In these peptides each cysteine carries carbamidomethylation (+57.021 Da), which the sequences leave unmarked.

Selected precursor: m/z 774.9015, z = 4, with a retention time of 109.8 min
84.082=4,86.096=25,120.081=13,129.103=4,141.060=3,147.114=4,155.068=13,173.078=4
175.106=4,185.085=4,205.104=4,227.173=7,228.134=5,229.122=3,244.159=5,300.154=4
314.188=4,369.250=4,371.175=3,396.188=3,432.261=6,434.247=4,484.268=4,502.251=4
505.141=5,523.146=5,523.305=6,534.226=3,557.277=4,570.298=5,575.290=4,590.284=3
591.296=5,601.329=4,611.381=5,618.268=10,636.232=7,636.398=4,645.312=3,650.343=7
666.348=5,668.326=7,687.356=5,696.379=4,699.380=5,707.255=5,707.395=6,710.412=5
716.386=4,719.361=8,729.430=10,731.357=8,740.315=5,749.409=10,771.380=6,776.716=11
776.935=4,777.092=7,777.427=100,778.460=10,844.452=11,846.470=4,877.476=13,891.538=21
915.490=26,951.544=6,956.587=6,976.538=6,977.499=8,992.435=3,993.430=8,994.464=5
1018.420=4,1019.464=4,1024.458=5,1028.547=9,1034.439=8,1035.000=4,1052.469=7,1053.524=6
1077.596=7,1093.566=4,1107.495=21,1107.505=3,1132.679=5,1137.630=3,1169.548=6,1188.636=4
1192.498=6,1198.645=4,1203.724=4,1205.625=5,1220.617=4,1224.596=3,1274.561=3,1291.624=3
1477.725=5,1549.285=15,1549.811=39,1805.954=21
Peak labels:
m/z 147.114: y1
m/z 523.305: y5
m/z 175.106: y5³⁺
m/z 778.460: y8
m/z 891.538: y9
m/z 1132.679: y11
m/z 1203.724: y12
m/z 710.412: y14²⁺
m/z 1805.954: y18
m/z 1107.495: b10
m/z 1291.624: b12
m/z 129.103: y1-H2O
m/z 84.082: imm. K-NH3
m/z 86.096: imm. L/I
ID: SGEDEYKALNLADASLSEAQLIAAIAAHPK [fairly high]
Mods: none; Precursor error: -0.2 ppm; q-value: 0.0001; Organism: Pseudomonas fluorescens; Precursor neutral mass: 3095.577 Da; Residues whose order the peaks leave open: S1-N10, L11-A12, D13-L16, S17-E18, Q20-L21, A23-I25, A26-P29

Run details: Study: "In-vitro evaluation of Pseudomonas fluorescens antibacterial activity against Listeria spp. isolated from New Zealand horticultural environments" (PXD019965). The sample was sourced from Pseudomonas fluorescens. Sample details: material: cells; medium: BHI broth; time: 24 h growth; extract: whole-cell lysate, tryptic digest. Enzyme used for proteolysis: trypsin. Spectra from TripleTOF 6600.